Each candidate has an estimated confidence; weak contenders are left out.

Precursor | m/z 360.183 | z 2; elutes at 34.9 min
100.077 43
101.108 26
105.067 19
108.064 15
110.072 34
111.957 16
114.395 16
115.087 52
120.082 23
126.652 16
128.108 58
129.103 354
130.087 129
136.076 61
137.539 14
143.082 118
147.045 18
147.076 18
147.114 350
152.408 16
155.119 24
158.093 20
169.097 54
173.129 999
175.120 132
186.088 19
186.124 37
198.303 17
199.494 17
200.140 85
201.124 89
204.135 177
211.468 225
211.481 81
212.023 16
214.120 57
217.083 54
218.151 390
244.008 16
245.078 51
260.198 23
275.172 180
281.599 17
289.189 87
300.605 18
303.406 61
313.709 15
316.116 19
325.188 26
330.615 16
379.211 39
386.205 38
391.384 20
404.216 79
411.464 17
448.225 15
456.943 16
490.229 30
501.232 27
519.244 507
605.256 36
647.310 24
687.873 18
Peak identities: {"y1": 147.114, "y2": 204.135, "y3": 275.172, "y4": 404.216, "y5": 519.244, "b2": 201.124, "y1-H2O": 129.103, "y1-NH3": 130.087, "y2-H2O": 186.124, "y4-H2O": 386.205, "y5-H2O": 501.232, "a2": 173.129, "DE-CO internal": 217.083, "DE internal": 245.078, "DEA internal": 316.116, "K immonium": 101.108}
Top hit: SIDEAGK, probability 98%
Mods: none; Elemental formula: C29H50N8O13; Monoisotopic mass: 718.3497 Da; Intensity explained: 59%; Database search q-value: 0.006; Observed mass: 718.351 Da

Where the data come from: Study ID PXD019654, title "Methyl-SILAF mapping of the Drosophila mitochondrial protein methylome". The specimen is from Drosophila melanogaster. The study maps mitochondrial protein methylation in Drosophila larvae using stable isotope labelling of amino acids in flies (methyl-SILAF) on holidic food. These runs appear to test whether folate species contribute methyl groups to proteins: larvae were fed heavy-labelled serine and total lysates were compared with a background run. Digestion protease: trypsin. The experiment used HCD for fragmentation.